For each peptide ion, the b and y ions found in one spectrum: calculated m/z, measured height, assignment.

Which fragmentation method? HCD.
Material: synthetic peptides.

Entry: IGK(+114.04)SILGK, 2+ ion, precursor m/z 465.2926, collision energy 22
816.494[100.0] y_7
204.134[65.0] y_2
726.451[55.0] b_6
517.334[39.0] y_5
408.751[33.0] y_7^2
759.472[29.0] y_6
380.240[27.0] y_6^2
413.251[25.0] b_3
317.218[23.0] y_3
613.367[17.0] b_5
171.113[14.0] b_2
783.472[12.0] b_7
147.113[11.0] y_1
430.302[6.0] y_4
500.283[6.0] b_4

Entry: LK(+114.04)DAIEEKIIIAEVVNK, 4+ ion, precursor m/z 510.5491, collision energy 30
634.366[100.0] b_10^2
577.824[99.0] b_9^2
659.372[79.0] y_6
261.156[72.0] y_2
459.293[71.0] y_4
588.335[67.0] y_5
360.224[65.0] y_3
655.377[30.0] b_5
147.113[28.0] y_1
690.909[26.0] b_11^2
542.293[25.0] b_4
913.463[25.0] b_7
521.282[20.0] b_8^2
726.427[18.0] b_12^2
356.229[14.0] b_2
784.420[13.0] b_6
1041.557[11.0] b_8
772.456[10.0] y_7
790.948[9.0] b_13^2
230.150[8.0] y_4^2
1154.642[8.0] b_9
330.190[7.0] y_6^2
471.256[7.0] b_3
462.273[6.0] y_12^3
328.192[4.0] b_5^2
692.906[4.0] y_12^2

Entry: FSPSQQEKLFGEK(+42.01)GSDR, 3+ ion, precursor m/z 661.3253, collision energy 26
874.434[100.0] y_15^2
825.908[24.5] y_14^2
790.369[20.4] y_7
235.108[18.4] b_2
434.199[10.2] y_4
718.362[10.2] y_12^2
782.392[10.2] y_13^2
937.437[10.2] y_8
604.305[8.2] y_5
917.950[8.2] y_16^2
175.119[4.1] y_1
469.222[4.1] y_8^2
654.333[4.1] y_11^2
733.348[4.1] y_6
1050.521[4.1] y_9
395.688[2.0] y_7^2
589.812[2.0] y_10^2

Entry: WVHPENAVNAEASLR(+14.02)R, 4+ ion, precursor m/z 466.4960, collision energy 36
465.759[100.0] y_8^2
423.214[28.0] b_3
720.881[28.0] y_13^2
175.119[24.0] y_1
408.738[24.0] y_7^2
515.294[24.0] y_9^2
308.698[22.0] y_5^2
834.389[18.0] b_7
607.834[15.0] y_11^2
763.352[14.0] b_6
550.812[11.0] y_10^2
373.219[9.0] y_6^2
672.355[9.0] y_12^2
616.389[5.0] y_5
649.309[5.0] b_5
382.180[3.0] b_6^2
545.352[3.0] y_4
273.180[2.0] y_4^2
526.610[2.0] y_14^3
745.432[2.0] y_6
480.923[1.0] y_13^3

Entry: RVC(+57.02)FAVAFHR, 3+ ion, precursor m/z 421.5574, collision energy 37
416.207[100.0] b_3
530.283[97.6] y_4
563.276[76.2] b_4
175.119[64.3] y_1
634.313[63.1] b_5
459.246[46.4] y_3
629.352[36.9] y_5
312.178[32.2] y_2
208.607[15.5] b_3^2
256.177[15.5] b_2
733.381[10.7] b_6
230.127[8.3] y_3^2
700.389[8.3] y_6
156.593[7.1] y_2^2
265.645[4.8] y_4^2
804.419[2.4] b_7

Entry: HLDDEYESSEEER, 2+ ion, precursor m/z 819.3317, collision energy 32
1387.513[100.0] y_11
251.150[78.0] b_2
1500.597[38.0] y_12
1157.459[25.0] y_9
1272.486[24.0] y_10
1028.417[22.0] y_8
481.204[19.0] b_4
736.311[19.0] y_6
304.162[18.0] y_2
865.353[16.0] y_7
175.119[12.0] y_1
366.177[12.0] b_3
610.247[11.0] b_5
433.204[6.0] y_3
773.310[6.0] b_6
1334.502[6.0] b_11
902.353[5.0] b_7
649.279[4.0] y_5
562.247[3.0] y_4

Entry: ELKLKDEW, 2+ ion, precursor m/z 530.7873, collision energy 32
205.097[100.0] y_1
818.441[65.0] y_6
727.435[61.0] b_6
690.346[59.0] y_5
856.477[42.0] b_7
577.262[40.0] y_4
409.724[24.0] y_6^2
428.742[17.0] b_7^2
364.221[11.0] b_6^2
243.134[8.0] b_2
484.313[8.0] b_4
449.167[6.0] y_3
334.140[4.0] y_2

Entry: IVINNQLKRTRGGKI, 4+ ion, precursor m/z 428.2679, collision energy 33
692.910[100.0] y_12^2
635.889[24.0] y_11^2
499.971[14.0] y_13^3
749.452[12.0] y_13^2
213.160[11.0] b_2
462.276[7.0] y_12^3
578.867[5.0] y_10^2
532.993[4.0] y_14^3
514.838[3.0] y_9^2
132.102[2.0] y_1
458.296[2.0] y_8^2
424.262[1.0] y_11^3

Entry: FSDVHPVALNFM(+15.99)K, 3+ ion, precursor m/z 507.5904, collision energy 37
935.502[100.0] y_8
294.148[39.2] y_2
739.381[37.3] y_6
147.113[33.3] y_1
555.260[33.3] y_4
441.217[31.4] y_3
1080.547[19.6] b_10
235.108[17.7] b_2
536.784[17.7] y_9^2
586.262[17.7] b_5
668.344[15.7] y_5
838.449[15.7] y_7
350.135[13.7] b_3
468.255[13.7] y_8^2
687.348[9.8] y_12^2
687.829[7.8] b_12^2
966.504[5.9] b_9
1072.561[5.9] y_9
221.112[3.9] y_3^2
449.203[3.9] b_4
643.832[3.9] y_11^2

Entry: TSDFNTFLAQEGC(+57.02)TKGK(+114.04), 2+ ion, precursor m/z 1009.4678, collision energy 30
1092.510[100.0] y_9
764.372[56.0] y_6
1205.594[56.0] y_10
893.415[44.0] y_7
446.272[35.0] y_3
1021.473[35.0] y_8
318.177[31.0] y_2
304.114[30.0] b_3
1352.663[24.0] y_11
547.320[19.0] y_4
666.273[17.0] b_6
1453.710[17.0] y_12
261.156[15.0] y_1
707.350[15.0] y_5
565.225[13.0] b_5
813.341[9.0] b_7
451.182[8.0] b_4
997.463[8.0] b_9
1567.753[8.0] y_13
926.425[5.0] b_8
189.087[3.0] b_2
784.380[3.0] y_13^2